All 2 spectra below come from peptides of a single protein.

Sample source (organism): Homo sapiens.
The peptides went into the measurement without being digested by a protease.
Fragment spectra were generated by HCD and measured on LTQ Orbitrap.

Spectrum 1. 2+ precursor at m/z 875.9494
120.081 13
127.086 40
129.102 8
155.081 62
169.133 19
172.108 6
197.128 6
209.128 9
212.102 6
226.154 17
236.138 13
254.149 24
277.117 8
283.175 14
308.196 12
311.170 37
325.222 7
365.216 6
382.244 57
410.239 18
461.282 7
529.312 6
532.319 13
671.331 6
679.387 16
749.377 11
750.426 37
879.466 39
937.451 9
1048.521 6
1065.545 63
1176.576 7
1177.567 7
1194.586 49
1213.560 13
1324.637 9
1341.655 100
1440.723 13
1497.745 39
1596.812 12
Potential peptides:
  GPVGVFEWEAFARGTK (99%)
Fragment ions: {"120.081": "imm. F", "127.086": "a2", "129.102": "y1-H2O", "155.081": "b2", "169.133": "PV-CO internal", "197.128": "PV internal", "226.154": "a3", "236.138": "b3-H2O", "254.149": "b3", "277.117": "FE internal", "283.175": "a4", "311.170": "b4", "382.244": "a5", "410.239": "b5", "461.282": "y4", "532.319": "y5", "671.331": "y11 2+", "679.387": "y6", "749.377": "y13 2+", "750.426": "y7", "879.466": "y8", "1048.521": "y9-NH3", "1065.545": "y9", "1176.576": "y10-H2O", "1177.567": "y10-NH3", "1194.586": "y10", "1324.637": "y11-NH3", "1341.655": "y11", "1440.723": "y12", "1497.745": "y13", "1596.812": "y14"}

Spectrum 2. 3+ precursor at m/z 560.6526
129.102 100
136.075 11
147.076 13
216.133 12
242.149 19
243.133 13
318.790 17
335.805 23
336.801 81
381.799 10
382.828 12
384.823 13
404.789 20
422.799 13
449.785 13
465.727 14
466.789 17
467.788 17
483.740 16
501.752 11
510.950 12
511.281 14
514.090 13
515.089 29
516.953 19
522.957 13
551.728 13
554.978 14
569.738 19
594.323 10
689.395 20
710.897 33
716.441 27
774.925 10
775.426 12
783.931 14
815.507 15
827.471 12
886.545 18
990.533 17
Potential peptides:
  SSKKYAEAVTRAKQI (99%)
Fragment ions: {"136.075": "imm. Y", "147.076": "a2", "216.133": "b4 2+", "242.149": "y2-H2O", "243.133": "y2-NH3", "554.978": "parent-NH3 3+", "594.323": "b5", "689.395": "y12 2+", "710.897": "b13 2+", "716.441": "y6", "774.925": "b14 2+", "775.426": "b14 2+ 13C", "815.507": "y7", "886.545": "y8"}

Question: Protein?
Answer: Phosphoglycerate kinase 1 (PGK1, P00558).

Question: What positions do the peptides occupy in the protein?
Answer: SSKKYAEAVTRAKQI (320-334), GPVGVFEWEAFARGTK (338-353).

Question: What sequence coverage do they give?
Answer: Residue count: 31 covered of 417 total (7%).